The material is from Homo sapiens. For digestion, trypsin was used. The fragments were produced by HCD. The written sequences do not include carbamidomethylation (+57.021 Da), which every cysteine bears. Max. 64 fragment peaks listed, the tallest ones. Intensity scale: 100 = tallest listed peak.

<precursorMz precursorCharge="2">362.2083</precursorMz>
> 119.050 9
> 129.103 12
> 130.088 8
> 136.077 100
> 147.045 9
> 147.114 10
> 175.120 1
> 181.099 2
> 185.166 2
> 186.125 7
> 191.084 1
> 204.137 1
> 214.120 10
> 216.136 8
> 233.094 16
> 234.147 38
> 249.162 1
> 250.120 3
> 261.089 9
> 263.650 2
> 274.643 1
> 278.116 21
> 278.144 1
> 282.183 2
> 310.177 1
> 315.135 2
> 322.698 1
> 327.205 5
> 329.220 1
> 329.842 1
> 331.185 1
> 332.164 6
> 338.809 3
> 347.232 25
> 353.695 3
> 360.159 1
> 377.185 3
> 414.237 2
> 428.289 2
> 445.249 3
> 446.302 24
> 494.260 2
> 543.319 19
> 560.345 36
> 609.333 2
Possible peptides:
1. YNVLSK 0.99
Elemental formula: C33H54N8O10
Precursor mass error: +7.9 ppm
Explained intensity: 82%
Bonds covered: 5 of 5
Protein match: Tyrosine-protein phosphatase non-receptor type 14 (PTPN14, Q15678)
Position in protein: 13-18
Protein's organism: Homo sapiens
Neutral mass: 722.402 Da
Fragment annotation:
> 119.050 9 (unassigned)
> 129.103 12 (y1-H2O+)
> 130.088 8 (y1-NH3+)
> 136.077 100 (immonium Y)
> 147.045 9 (unassigned)
> 147.114 10 (y1+)
> 175.120 1 (unassigned)
> 181.099 2 (unassigned)
> 185.166 2 (unassigned)
> 186.125 7 (NV-CO internal)
> 191.084 1 (unassigned)
> 204.137 1 (unassigned)
> 214.120 10 (NV internal)
> 216.136 8 (y2-H2O+)
> 233.094 16 (unassigned)
> 234.147 38 (y2+)
> 249.162 1 (unassigned)
> 250.120 3 (a2+)
> 261.089 9 (b2-NH3+)
> 263.650 2 (unassigned)
> 274.643 1 (unassigned)
> 278.116 21 (b2+)
> 278.144 1 (unassigned)
> 282.183 2 (unassigned)
> 310.177 1 (unassigned)
> 315.135 2 (unassigned)
> 322.698 1 (unassigned)
> 327.205 5 (NVL internal)
> 329.220 1 (y3-H2O+)
> 329.842 1 (unassigned)
> 331.185 1 (unassigned)
> 332.164 6 (unassigned)
> 338.809 3 (unassigned)
> 347.232 25 (y3+)
> 353.695 3 (precursor-NH3++)
> 360.159 1 (b3-NH3+)
> 377.185 3 (b3+)
> 414.237 2 (NVLS internal)
> 428.289 2 (y4-H2O+)
> 445.249 3 (unassigned)
> 446.302 24 (y4+)
> 494.260 2 (unassigned)
> 543.319 19 (y5-NH3+)
> 560.345 36 (y5+)
> 609.333 2 (unassigned)